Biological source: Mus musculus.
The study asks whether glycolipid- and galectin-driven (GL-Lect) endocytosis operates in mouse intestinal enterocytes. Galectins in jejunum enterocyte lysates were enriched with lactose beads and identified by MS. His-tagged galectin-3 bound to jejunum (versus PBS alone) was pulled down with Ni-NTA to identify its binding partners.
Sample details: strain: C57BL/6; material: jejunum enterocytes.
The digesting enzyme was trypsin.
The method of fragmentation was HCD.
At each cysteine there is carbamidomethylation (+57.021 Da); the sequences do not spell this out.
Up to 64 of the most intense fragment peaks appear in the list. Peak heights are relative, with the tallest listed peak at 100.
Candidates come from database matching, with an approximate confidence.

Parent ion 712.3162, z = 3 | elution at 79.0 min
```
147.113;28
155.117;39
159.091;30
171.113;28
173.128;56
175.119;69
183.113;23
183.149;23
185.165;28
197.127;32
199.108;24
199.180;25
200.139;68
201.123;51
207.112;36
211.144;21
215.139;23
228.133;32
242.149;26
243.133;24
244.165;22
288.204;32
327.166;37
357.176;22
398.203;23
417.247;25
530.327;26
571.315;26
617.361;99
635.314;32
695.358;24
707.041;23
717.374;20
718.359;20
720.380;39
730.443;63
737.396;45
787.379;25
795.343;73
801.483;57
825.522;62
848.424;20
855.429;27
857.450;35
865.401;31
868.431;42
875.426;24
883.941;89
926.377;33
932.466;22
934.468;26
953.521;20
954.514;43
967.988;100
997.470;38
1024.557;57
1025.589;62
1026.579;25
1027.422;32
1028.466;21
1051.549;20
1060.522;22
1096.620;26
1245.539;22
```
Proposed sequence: NIEMESSVFATMCSACGLK, probability 90%
Mods: only the fixed ones; Chemical formula: C87H143N23O31S4; Monoisotopic mass: 2133.9203 Da; Precursor error: +3.0 ppm; Matched intensity: 15%; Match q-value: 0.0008; From protein: Uridine phosphorylase 1 (Upp1, P52624); Protein positions: 247-265; Organism: Mus musculus; Order not shown by the fragments: N1-I2, M4-V8, F9-A10, S14-L18
Ions assigned: 147.113 y1 | 200.139 a2 | 228.133 b2 | 357.176 b3 | 635.314 y6 | 795.343 y7 | 926.377 y8 | 1027.422 y9 | 1245.539 y11